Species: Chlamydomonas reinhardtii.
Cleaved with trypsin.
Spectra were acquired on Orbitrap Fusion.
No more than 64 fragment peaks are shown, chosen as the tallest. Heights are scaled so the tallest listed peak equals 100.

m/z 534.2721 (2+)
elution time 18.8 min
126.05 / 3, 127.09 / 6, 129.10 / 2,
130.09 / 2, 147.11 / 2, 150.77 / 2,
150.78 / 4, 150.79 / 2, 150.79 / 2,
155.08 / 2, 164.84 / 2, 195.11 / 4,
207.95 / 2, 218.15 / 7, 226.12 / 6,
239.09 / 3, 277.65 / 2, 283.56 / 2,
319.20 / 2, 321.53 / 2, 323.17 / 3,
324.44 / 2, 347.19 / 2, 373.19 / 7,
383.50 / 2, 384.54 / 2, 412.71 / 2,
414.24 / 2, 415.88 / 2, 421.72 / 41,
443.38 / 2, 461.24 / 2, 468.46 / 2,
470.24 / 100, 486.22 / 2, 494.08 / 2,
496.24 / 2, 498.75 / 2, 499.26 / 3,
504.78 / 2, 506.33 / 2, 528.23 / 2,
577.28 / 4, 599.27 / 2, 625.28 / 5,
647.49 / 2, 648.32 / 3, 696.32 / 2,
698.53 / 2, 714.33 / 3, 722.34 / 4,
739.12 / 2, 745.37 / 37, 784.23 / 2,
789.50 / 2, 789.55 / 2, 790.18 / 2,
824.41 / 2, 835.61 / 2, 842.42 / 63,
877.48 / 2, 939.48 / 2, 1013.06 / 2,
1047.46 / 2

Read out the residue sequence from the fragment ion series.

The 2+ precursor ion, m/z 534.2721, has neutral mass 1066.530 Da.

The y ions, taken from the C-terminus, build up from water plus a proton (19.018):
y1 147.11: +128.09 = K
y2 218.15: +71.04 = A
y3 347.19: +129.04 = E
y5 577.28: +230.09 = a gap (could be E + T, or M + V, in either order)
y6 648.32: +71.04 = A
y7 745.37: +97.05 = P
y8 842.42: +97.05 = P
y9 939.48: +97.06 = P
Whole peptide (MH+) minus the last y ion: 128.06 = a gap (could be Q, or A + G, in either order)

b ladder from the N-terminus, baseline proton = 1.007:
b ion 226.12: +225.11 = a gap (could be P + Q, in either order)
b ion 323.17: +97.05 = P

The steps fix [128.06]PPPA[230.09]EAK, where a mass stands for residues that they leave open.

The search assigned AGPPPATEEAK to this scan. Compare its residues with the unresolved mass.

128.06 Da is AG, whose residues add up to 128.059.
230.09 Da is TE, whose residues add up to 230.090.
Total: 1066.529 Da calculated, 1066.530 Da from the precursor.

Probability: 0.99
Peaks accounted for:
* 127.09 = internal GP-CO
* 129.10 = y1-H2O
* 130.09 = y1-NH3
* 147.11 = y1
* 155.08 = internal GP
* 195.11 = internal PP
* 218.15 = y2
* 226.12 = b3
* 323.17 = b4
* 347.19 = y3
* 373.19 = y7²⁺
* 412.71 = y8-H2O²⁺
* 421.72 = y8²⁺
* 461.24 = y9-H2O²⁺
* 470.24 = y9²⁺
* 496.24 = internal PPATE
* 498.75 = y10²⁺
* 528.23 = internal PATEE
* 577.28 = y5
* 599.27 = internal PATEEA
* 625.28 = internal PPATEE
* 648.32 = y6
* 745.37 = y7
* 824.41 = y8-H2O
* 842.42 = y8
* 939.48 = y9